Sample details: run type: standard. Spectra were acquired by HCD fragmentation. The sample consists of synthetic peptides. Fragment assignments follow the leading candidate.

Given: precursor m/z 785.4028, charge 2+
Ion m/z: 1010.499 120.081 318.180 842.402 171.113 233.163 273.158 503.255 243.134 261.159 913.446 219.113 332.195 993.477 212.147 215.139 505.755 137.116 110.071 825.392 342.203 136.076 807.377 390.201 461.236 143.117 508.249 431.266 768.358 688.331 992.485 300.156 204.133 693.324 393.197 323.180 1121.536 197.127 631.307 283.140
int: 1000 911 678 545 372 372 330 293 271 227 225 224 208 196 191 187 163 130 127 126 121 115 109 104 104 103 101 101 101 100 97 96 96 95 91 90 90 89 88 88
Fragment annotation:
  120.081 immonium F
  143.117 a2
  171.113 b2
  204.133 y2
  215.139 internal-LE-CO
  219.113 internal-AF
  233.163 internal-FL-CO
  243.134 internal-LE
  261.159 internal-FL
  283.140 internal-PGQ
  318.180 b3
  332.195 internal-AFL
  390.201 internal-FLE
  393.197 y8^2+
  431.266 b4
  461.236 internal-AFLE
  503.255 y5
  505.755 y11^2+
  508.249 internal-PAGPGQ
  631.307 y6
  688.331 y7
  768.358 y8-NH3
  825.392 y9-NH3
  842.402 y9
  913.446 y10
  993.477 y11-NH3
  1010.499 y11
  1121.536 y12-H2O
Top candidate: VAFLEPAGPGQGQNGK (95%)
PTMs: none | Molecular formula: C69H108N20O22 | Calculated mass: 1568.7947 Da | Mass error: -2.3 ppm | Explained intensity: 82% | Cleavages seen: 11 of 15 | Observed mass: 1568.791 Da | Order not fixed by the main ion series: V1-A2, G12-N14, G15-K16